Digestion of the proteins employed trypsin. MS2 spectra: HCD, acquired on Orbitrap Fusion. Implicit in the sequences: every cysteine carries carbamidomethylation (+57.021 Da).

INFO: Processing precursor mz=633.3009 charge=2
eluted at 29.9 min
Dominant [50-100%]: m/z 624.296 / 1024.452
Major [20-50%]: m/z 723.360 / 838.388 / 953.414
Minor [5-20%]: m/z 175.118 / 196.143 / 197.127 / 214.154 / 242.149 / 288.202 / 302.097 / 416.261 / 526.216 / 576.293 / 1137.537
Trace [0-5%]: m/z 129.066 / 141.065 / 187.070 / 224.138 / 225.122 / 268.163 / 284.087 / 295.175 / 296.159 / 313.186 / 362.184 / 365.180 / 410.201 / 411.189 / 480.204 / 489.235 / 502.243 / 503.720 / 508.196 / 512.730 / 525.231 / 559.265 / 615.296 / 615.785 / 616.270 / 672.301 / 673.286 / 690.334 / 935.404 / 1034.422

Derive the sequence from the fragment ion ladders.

The 2+ precursor ion, m/z 633.3009, has neutral mass 1264.587 Da.

The y series is read from the C-terminus and starts from water plus a proton (19.018):
y1 175.118: +156.100 = R
y2 288.202: +113.084 = L/I
y3 416.261: +128.059 = Q
y4 576.293: +160.032 = C(+57.02)
y5 723.360: +147.067 = F
y6 838.388: +115.028 = D
y7 953.414: +115.026 = D
y8 1024.452: +71.038 = A
y9 1137.537: +113.085 = L/I
Step from the last y ion to MH+: 128.06 = Q

Reading from the N-terminal end, the b series starts at a proton (1.007):
b2 242.149: +241.142 = tentatively L/I + Q, order unknown
b3 313.186: +71.037 = A

Sequence matched: QLADDFCQIR (theoretical mass 1264.587 Da). The steps do not tell L from I, so the letters chosen there are not shown by the ladders.

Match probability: 99%
Fragment matches: y1 (175.118) | int AD (187.070) | a2 (214.154) | b2-H2O (224.138) | b2-NH3 (225.122) | b2 (242.149) | y2 (288.202) | b3-H2O (295.175) | b3-NH3 (296.159) | int ADD (302.097) | b3 (313.186) | y5 2+ (362.184) | b4-H2O (410.201) | b4-NH3 (411.189) | y3 (416.261) | y8-H2O 2+ (503.720) | y8 2+ (512.730) | b5-H2O (525.231) | b5-NH3 (526.216) | y4-NH3 (559.265) | y4 (576.293) | precursor-H2O 2+ (624.296) | b6-H2O (672.301) | b6-NH3 (673.286) | y5 (723.360) | y6 (838.388) | y7-H2O (935.404) | y7 (953.414) | y8 (1024.452) | y9 (1137.537)